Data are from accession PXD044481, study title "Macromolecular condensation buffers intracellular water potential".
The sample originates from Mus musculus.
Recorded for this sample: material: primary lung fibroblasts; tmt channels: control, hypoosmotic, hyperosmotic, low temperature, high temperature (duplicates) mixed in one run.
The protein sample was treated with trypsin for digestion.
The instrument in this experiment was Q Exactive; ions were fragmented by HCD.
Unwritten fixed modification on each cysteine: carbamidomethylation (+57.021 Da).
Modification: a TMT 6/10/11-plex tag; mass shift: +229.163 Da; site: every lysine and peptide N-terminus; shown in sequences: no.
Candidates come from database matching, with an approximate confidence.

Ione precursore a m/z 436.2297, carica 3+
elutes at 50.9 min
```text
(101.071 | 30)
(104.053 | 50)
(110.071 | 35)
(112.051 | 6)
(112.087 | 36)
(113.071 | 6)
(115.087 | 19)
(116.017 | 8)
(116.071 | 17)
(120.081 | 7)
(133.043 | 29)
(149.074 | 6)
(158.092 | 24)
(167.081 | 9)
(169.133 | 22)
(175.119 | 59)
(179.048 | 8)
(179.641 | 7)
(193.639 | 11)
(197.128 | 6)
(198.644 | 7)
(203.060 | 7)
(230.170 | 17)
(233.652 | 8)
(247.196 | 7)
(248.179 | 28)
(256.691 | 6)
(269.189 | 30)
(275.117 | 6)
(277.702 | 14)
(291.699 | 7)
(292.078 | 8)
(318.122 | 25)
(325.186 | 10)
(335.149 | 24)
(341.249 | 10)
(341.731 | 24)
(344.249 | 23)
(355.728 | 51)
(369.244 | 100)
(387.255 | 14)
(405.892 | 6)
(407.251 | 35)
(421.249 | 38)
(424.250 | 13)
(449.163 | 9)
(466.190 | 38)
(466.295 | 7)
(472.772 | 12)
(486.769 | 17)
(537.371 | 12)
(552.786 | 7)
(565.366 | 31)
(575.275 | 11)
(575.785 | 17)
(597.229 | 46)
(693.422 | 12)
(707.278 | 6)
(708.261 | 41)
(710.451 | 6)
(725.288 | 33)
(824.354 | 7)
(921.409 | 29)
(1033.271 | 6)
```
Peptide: RPVQMMCR, firm, 99%
Monoisotopic mass: 1305.6671 Da
Cleavages seen: 7 of 7
Species: Mus musculus
Stretches of unproven order: none
Fragment matches:
y1 175.119
y2 335.149
y3 466.190
y4 597.229
y5 725.288
y6 824.354
y7 921.409
b1++ 193.639
b3++ 291.699
b4 710.451
b4++ 355.728
b5++ 421.249
b6++ 486.769
y1-NH3 158.092
y2-NH3 318.122
y3-NH3 449.163
y5-NH3 708.261
b2-NH3 466.295
b2-NH3++ 233.652
b3-NH3 565.366
b4-NH3 693.422
PV-CO internal 169.133
PV internal 197.128
MC internal 292.078
PVQ internal 325.186
imm Q 101.071
imm M 104.053
imm R-NH3 112.087
imm C(cam) 133.043
cleaved tag 230.170